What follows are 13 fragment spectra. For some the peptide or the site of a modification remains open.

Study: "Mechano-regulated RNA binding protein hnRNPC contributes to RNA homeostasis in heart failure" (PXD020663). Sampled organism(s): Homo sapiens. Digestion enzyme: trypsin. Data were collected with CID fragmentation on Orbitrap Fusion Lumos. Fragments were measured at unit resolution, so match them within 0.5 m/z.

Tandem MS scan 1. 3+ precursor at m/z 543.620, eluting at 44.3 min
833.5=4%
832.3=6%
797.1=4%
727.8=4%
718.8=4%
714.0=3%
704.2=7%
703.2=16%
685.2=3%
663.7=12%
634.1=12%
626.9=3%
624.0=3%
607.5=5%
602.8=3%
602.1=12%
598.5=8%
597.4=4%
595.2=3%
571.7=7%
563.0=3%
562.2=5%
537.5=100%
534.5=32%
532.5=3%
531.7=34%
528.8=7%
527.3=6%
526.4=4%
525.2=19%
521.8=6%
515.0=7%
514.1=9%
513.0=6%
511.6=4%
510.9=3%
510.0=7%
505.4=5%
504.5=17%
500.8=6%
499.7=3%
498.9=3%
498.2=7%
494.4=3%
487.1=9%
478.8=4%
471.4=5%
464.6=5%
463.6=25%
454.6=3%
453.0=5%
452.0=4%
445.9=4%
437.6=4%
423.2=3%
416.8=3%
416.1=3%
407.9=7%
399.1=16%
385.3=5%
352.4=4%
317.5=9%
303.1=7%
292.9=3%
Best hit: (+304.21)-TK(+100.02)YETDAIQR (moderate)
Explained peaks: 303.1 y2, 416.1 y3, 487.1 y4, 602.1 y5, 703.2 y6, 832.3 y7, 634.1 b2, 317.5 b2++, 463.6 b4++, 514.1 b5++, 663.7 b8++, 399.1 y3-NH3 or b3++, 537.5 parent-H2O+++, 704.2 y6 isotope, 833.5 y7 isotope

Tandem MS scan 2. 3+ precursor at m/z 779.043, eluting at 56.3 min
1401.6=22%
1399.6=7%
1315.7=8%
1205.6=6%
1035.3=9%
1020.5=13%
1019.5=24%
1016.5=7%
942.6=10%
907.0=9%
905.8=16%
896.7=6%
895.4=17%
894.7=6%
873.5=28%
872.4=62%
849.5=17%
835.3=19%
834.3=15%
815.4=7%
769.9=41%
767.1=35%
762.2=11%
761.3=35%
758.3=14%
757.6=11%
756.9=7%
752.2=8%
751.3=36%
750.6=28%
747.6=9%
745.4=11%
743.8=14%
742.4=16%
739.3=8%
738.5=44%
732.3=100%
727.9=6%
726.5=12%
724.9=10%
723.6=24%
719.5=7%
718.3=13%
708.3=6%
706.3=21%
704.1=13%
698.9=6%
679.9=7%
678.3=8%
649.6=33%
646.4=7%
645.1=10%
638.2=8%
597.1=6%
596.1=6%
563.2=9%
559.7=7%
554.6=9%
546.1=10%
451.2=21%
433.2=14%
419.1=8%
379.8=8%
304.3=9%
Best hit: (+304.21)-NPELNPC(+57.02)SVNAQC(+57.02)IEER selected as M+1 (moderate) or (+304.21)-NPELNPC(+57.02)SVN(+0.98)AQC(+57.02)IEER (very low)
The extra dalton could be deamidation or an isotope peak.
Protein: Thrombospondin-4 (THBS4, P35443) | Organism: Homo sapiens
Explained peaks, taking the likeliest candidate: 304.3 y2, 433.2 y3, 546.1 y4, 706.3 y5, 834.3 y6, 1019.5 y8, 559.7 y9++, 1205.6 y10, 419.1 b1, 758.3 b4, 379.8 b4++, 872.4 b5, 1315.7 b9, 751.3 b11++, 895.4 b13++, 649.6 b9-H2O++, 942.6 b14-H2O++, 873.5 b5 isotope, 1020.5 y8 isotope

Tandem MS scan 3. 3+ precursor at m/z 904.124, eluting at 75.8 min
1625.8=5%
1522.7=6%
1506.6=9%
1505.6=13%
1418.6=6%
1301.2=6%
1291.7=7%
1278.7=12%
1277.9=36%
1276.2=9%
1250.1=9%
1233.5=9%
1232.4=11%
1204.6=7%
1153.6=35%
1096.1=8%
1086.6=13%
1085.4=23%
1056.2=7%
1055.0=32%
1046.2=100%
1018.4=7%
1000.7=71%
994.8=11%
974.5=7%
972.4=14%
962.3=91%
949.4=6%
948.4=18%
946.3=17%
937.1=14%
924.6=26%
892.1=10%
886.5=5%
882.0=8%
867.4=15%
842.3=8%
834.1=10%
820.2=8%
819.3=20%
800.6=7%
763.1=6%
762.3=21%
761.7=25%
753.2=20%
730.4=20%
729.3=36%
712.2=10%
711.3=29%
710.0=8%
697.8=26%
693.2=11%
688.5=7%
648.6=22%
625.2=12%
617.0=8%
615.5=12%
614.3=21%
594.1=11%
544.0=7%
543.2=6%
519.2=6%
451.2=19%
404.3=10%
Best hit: (+304.21)-VYGSPPISVSWFHEGNEISSGR selected as M+1 (very high)
Molecular formula: C116[13C]7H182N30[15N]2O37 | Theoretical neutral mass: 2708.3519 Da | Share of listed intensity explained: 33% | Bonds covered: 11 of 21 | Protein: Titin (TTN, Q8WZ42) | Organism: Homo sapiens
Explained peaks: 519.2 y5, 762.3 y7, 819.3 y8, 948.4 y9, 1085.4 y10, 543.2 y10++, 1232.4 y11, 617.0 y11++, 1418.6 y12, 710.0 y12++, 1505.6 y13, 753.2 y13++, 1153.6 y21++, 404.3 b1, 711.3 b4, 1018.4 b7, 1204.6 b9, 1291.7 b10, 882.0 b13++, 946.3 b14++, 974.5 b15++, 1096.1 b17++, 937.1 b14-H2O++, 712.2 b4 isotope, 763.1 y7 isotope, 820.2 y8 isotope, 949.4 y9 isotope, 1233.5 y11 isotope, 1506.6 y13 isotope

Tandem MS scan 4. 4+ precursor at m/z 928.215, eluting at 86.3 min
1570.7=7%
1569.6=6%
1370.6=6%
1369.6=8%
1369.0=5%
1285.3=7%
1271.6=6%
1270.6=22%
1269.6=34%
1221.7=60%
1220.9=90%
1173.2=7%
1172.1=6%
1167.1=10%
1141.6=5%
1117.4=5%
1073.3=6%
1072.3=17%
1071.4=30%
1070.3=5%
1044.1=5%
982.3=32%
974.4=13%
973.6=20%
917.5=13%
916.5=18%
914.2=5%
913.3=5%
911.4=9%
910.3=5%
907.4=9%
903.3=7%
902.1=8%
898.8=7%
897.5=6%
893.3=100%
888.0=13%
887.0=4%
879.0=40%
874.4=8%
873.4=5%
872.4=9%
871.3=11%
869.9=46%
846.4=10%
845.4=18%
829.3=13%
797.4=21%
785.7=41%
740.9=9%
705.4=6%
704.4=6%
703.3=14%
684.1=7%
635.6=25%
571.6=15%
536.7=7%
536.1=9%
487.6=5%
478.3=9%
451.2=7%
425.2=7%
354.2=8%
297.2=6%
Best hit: (+304.21)-GVSSPIAGPAQPPPWPQPAPWSQPAFYDSSER selected as M+1 (high) or (+304.21)-GVSSPIAGPAQPPPWPQPAPWSQ(+0.98)PAFYDSSER (very low)
The extra dalton could be deamidation or an isotope peak.
Molecular formula: C165[13C]7H247N41[15N]2O49 | Theoretical neutral mass: 3707.8333 Da | Share of listed intensity explained: 49% | Bonds covered: 12 of 31 | Protein: Synaptopodin-2 (SYNPO2, Q9UMS6) | Organism: Homo sapiens
Explained peaks, taking the likeliest candidate: 478.3 y4, 297.2 y5++, 1071.4 y9, 1569.6 y13, 785.7 y13++, 869.9 y15++, 982.3 y17++, 1172.1 y20++, 1220.9 y21++, 1369.0 y24++, 845.4 b6, 916.5 b7, 973.6 b8, 1141.6 b10, 571.6 b10++, 1269.6 b11, 536.1 b9++ or y9++, 635.6 b11++ or b4, 846.4 b6 isotope, 917.5 b7 isotope, 1072.3 y9 isotope, 1270.6 b11 isotope, 1570.7 y13 isotope

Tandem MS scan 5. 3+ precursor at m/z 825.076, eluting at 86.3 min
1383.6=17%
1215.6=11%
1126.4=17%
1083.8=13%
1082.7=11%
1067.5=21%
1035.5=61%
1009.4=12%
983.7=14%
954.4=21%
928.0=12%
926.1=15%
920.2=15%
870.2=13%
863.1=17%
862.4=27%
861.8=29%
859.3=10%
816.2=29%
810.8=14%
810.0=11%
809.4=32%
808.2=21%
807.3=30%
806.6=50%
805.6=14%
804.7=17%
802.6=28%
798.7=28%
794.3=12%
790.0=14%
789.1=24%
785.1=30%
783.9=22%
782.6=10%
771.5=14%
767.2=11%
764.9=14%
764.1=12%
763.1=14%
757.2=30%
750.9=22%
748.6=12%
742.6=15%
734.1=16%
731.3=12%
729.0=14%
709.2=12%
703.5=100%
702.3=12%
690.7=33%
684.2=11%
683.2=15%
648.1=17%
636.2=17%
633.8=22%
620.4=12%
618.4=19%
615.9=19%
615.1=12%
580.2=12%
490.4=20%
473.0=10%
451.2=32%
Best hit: (+304.21)-EGQ(+0.98)NANMENLYTALQSIDR selected as M+1 (very low) or (+304.21)-EGQN(+0.98)ANMENLYTALQSIDR selected as M+1 (very low) or (+304.21)-EGQNANMEN(+0.98)LYTALQSIDR selected as M+1 (very low) or (+304.21)-EGQNANMENLYTALQSIDR selected as M+2 (very low)
The extra dalton could be deamidation or an isotope peak.
Explained peaks, taking the likeliest candidate: 490.4 y4, 618.4 y5, 731.3 y6, 802.6 y7, 870.2 y15++, 620.4 b3, 1035.5 b16++

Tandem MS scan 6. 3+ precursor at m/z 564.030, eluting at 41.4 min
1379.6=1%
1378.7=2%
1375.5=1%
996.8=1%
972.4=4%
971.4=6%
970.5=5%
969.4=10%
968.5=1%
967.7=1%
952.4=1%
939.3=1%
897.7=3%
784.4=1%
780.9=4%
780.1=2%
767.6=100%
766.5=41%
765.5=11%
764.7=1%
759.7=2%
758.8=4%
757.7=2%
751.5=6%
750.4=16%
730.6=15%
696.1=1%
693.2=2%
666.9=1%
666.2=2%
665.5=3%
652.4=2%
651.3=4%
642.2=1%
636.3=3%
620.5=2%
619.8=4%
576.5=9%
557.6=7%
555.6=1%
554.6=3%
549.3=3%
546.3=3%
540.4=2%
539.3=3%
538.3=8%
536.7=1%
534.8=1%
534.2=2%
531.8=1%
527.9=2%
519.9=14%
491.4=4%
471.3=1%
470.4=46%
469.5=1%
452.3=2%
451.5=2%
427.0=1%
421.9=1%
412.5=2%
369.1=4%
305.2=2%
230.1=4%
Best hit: (+304.21)-K(+304.21)SDVISK(+304.21) selected as M+1 (very high)
Molecular formula: C57[13C]21H136N12[15N]6O21 | Theoretical neutral mass: 1688.0654 Da | Share of listed intensity explained: 29% | Bonds covered: 5 of 6 | Protein: Coenzyme Q-binding protein COQ10 homolog B, mitochondrial (COQ10B, Q9H8M1) | Organism: Homo sapiens
Explained peaks: 538.3 y2, 651.3 y3, 750.4 y4, 369.1 b1++, 470.4 b3++, 519.9 b4++, 576.5 b5++, 619.8 b6++, 539.3 y2 isotope, 652.4 y3 isotope, 751.5 y4 isotope

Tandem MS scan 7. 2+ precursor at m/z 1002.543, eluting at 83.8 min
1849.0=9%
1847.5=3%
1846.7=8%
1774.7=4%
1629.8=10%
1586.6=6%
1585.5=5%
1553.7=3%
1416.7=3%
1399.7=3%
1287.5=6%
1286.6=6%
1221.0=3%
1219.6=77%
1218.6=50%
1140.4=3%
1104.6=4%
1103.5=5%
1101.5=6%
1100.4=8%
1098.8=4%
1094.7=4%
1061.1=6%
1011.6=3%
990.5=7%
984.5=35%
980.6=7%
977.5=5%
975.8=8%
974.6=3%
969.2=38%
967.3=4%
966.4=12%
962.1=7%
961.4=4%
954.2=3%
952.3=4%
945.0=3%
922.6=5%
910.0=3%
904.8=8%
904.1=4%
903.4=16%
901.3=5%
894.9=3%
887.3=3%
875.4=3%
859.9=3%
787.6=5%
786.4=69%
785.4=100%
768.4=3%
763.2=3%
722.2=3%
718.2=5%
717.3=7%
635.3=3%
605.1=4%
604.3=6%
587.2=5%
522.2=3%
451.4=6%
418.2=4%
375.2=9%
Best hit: (+304.21)-LGELWVTDPTPDSLR selected as M+1 (very high)
Molecular formula: C84[13C]7H144N20[15N]2O28 | Theoretical neutral mass: 2002.0696 Da | Share of listed intensity explained: 42% | Bonds covered: 8 of 14 | Protein: Tenascin-X (TNXB, P22105) | Organism: Homo sapiens
Explained peaks: 375.2 y3, 587.2 y5, 785.4 y7, 1100.4 y10, 1286.6 y11, 1399.7 y12, 418.2 b1, 604.3 b3, 717.3 b4, 903.4 b5, 1103.5 b7, 1218.6 b8, 1416.7 b10, 984.5 b6-H2O, 974.6 a6, 1101.5 y10 isotope, 1104.6 b7 isotope, 1287.5 y11 isotope

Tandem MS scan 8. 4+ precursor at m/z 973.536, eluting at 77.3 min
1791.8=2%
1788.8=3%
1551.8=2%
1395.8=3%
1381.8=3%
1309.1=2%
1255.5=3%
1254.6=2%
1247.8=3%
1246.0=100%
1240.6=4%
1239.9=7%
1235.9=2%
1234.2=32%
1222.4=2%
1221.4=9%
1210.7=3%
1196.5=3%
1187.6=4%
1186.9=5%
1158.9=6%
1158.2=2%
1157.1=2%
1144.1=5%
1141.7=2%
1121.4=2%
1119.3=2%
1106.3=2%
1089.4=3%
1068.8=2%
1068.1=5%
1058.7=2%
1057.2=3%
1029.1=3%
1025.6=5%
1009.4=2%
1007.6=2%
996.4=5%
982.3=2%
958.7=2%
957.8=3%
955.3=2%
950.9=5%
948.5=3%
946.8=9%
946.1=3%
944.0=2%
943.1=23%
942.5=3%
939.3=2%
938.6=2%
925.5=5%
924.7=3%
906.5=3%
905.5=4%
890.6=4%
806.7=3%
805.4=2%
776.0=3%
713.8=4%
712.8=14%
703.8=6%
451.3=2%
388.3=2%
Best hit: (+304.21)-LVC(+57.02)EVSK(+304.21)PGAEVIWYK(+304.21)GDEEIIETGR selected as M+1 (very high)
Molecular formula: C156[13C]21H284N36[15N]6O52S | Theoretical neutral mass: 3889.1117 Da | Share of listed intensity explained: 9% | Bonds covered: 5 of 25 | Protein: Titin (TTN, Q8WZ42) | Organism: Homo sapiens
Explained peaks: 946.8 y8, 776.0 y11++, 905.5 b5, 712.8 b7++, 1089.4 b14++

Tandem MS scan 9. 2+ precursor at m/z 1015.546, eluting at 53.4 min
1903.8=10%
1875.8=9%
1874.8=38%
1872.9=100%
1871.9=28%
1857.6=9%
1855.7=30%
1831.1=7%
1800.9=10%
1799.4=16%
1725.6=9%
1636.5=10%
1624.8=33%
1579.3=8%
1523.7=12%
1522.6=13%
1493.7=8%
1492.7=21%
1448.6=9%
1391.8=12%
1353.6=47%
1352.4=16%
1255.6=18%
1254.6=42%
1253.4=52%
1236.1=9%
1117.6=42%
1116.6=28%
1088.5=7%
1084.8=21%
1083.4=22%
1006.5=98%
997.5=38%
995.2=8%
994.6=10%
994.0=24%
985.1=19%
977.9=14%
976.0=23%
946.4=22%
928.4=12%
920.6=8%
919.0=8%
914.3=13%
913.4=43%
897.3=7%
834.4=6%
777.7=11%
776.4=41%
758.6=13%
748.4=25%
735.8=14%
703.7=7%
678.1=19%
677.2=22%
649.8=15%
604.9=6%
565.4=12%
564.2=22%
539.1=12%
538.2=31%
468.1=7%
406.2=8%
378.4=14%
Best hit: (+304.21)-TTGLVGLAVC(+57.02)N(+0.98)TPHER (low) or (+304.21)-TTGLVGLAVC(+57.02)NTPHER selected as M+1 (low)
The extra dalton could be deamidation or an isotope peak.
Protein: NADH dehydrogenase [ubiquinone] 1 alpha subcomplex subunit 5 (NDUFA5, Q16718) | Organism: Homo sapiens
Explained peaks, taking the likeliest candidate: 538.2 y4, 1353.6 y12, 1523.7 y14, 1624.8 y15, 406.2 b1, 564.2 b3, 776.4 b5, 946.4 b7, 1116.6 b9, 1391.8 b11, 1492.7 b12, 1855.7 b15, 897.3 y7-NH3, 995.2 y8-H2O, 748.4 a5, 1088.5 a9, 677.2 y12++ or b4, 1006.5 parent-H2O++, 539.1 y4 isotope, 1493.7 b12 isotope

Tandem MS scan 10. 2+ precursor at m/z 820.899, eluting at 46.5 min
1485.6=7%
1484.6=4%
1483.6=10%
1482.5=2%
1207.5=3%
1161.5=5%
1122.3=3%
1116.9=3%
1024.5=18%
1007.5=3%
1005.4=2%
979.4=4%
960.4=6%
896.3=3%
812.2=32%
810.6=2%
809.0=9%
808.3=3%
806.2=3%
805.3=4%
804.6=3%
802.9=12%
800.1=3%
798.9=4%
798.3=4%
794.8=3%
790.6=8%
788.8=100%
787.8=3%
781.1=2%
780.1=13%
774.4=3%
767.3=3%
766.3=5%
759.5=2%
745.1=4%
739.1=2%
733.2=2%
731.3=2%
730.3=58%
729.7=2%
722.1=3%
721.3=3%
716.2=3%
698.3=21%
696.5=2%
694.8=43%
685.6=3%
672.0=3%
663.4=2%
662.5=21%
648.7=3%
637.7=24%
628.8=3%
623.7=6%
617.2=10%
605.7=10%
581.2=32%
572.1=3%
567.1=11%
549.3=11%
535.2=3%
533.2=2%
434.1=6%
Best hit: (+304.21)-EVESM(+15.99)GAHLNAY (very high)
Molecular formula: C64[13C]7H110N16[15N]2O24S | Theoretical neutral mass: 1639.7837 Da | Share of listed intensity explained: 44% | Bonds covered: 9 of 11 | Protein: Cytochrome b-c1 complex subunit 1, mitochondrial (UQCRC1, P31930) | Organism: Homo sapiens
Explained peaks: 617.2 y5, 979.4 y9, 1207.5 y11, 434.1 b1, 533.2 b2, 662.5 b3, 896.3 b5, 1024.5 b7, 1161.5 b8, 581.2 b8++, 637.7 b9++, 694.8 b10++, 730.3 b11++, 812.2 parent-H2O++, 663.4 b3 isotope

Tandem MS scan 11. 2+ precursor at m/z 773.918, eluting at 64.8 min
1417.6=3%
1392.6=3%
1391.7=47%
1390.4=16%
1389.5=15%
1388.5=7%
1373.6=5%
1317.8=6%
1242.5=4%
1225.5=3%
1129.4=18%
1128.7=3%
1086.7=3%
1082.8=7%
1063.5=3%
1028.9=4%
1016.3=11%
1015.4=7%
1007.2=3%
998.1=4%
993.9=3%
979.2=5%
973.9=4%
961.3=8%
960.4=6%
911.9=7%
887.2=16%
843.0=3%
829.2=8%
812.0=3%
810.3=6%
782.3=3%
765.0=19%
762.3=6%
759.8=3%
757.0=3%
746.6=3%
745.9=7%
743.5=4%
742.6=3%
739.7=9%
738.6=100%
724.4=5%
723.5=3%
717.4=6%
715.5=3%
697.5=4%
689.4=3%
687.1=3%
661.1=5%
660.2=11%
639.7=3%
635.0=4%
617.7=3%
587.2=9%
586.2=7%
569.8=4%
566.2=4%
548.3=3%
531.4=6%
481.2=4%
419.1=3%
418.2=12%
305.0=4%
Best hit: (+304.21)-LLEGNEYTFR selected as M+1 (high)
Molecular formula: C64[13C]7H109N15[15N]2O21 | Theoretical neutral mass: 1544.8159 Da | Share of listed intensity explained: 15% | Bonds covered: 5 of 9 | Protein: Titin (TTN, Q8WZ42) | Organism: Homo sapiens
Explained peaks: 586.2 y4, 829.2 y6, 1015.4 y8, 418.2 b1, 531.4 b2, 660.2 b3, 717.4 b4, 960.4 b6, 305.0 y2-NH3, 689.4 a4, 419.1 b1 isotope, 661.1 b3 isotope

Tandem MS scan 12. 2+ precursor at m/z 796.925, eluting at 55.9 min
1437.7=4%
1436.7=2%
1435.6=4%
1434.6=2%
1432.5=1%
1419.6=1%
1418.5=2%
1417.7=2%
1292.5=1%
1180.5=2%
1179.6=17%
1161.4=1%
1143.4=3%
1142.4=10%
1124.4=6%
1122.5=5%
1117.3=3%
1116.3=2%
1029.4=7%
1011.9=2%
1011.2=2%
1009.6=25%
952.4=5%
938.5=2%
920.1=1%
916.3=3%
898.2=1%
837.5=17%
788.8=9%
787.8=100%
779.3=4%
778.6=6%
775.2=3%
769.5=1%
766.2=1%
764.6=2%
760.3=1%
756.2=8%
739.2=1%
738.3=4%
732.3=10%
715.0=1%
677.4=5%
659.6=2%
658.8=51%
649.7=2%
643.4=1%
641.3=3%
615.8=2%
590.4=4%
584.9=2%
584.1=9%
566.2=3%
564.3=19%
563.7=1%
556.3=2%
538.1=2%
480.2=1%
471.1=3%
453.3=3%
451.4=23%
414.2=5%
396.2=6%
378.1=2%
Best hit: EFHGLGDC(+57.02)IIK(+304.21) (very high)
Molecular formula: C65[13C]7H114N16[15N]2O20S | Theoretical neutral mass: 1591.8353 Da | Share of listed intensity explained: 83% | Bonds covered: 10 of 10 | Protein: ADP/ATP translocase 1 (SLC25A4, P12235) | Organism: Homo sapiens
Explained peaks: 451.4 y1, 564.3 y2, 677.4 y3, 837.5 y4, 952.4 y5, 1009.6 y6, 1122.5 y7, 1179.6 y8, 590.4 y8++, 658.8 y9++, 732.3 y10++, 414.2 b3, 471.1 b4, 584.1 b5, 641.3 b6, 756.2 b7, 916.3 b8, 1029.4 b9, 1142.4 b10, 396.2 b3-H2O, 453.3 b4-H2O, 566.2 b5-H2O, 738.3 b7-H2O, 1124.4 b10-H2O, 556.3 a5, 787.8 parent-H2O++, 584.9 b5 isotope, 739.2 b7-H2O isotope, 1143.4 b10 isotope, 1180.5 y8 isotope

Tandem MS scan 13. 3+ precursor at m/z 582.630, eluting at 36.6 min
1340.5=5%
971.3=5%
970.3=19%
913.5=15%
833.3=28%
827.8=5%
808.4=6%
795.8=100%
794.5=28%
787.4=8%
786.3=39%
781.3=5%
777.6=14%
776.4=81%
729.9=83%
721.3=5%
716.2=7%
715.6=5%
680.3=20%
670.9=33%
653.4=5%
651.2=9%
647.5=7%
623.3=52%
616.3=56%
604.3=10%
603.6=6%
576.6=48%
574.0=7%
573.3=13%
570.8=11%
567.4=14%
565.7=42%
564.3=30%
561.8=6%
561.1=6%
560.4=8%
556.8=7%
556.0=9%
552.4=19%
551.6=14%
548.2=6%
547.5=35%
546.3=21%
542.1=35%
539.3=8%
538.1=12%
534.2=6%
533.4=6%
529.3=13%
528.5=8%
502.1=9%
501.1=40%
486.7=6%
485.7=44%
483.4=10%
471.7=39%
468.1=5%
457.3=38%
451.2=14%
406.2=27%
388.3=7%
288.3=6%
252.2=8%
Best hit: (+304.21)-TPLC(+57.02)GHC(+57.02)N(+0.98)NVIR (very high)
Molecular formula: C66[13C]7H121N21[15N]2O22S2 | Theoretical neutral mass: 1744.8673 Da | Share of listed intensity explained: 54% | Bonds covered: 7 of 11 | Protein: LIM domain-binding protein 3 (LDB3, O75112) | Organism: Homo sapiens
Explained peaks: 501.1 y4, 913.5 y7, 457.3 y7++, 1340.5 y11, 670.9 y11++, 406.2 b1, 252.2 b2++, 833.3 b5, 623.3 b8++, 680.3 b9++, 729.9 b10++, 786.3 b11++, 485.7 y8++ or b6++, 565.7 y9++ or b7++, 616.3 y5 or b3, 776.4 b4 or y6, 777.6 b11-H2O++ or b11-NH3++, 970.3 y8 or b6, 576.6 parent-H2O+++, 502.1 y4 isotope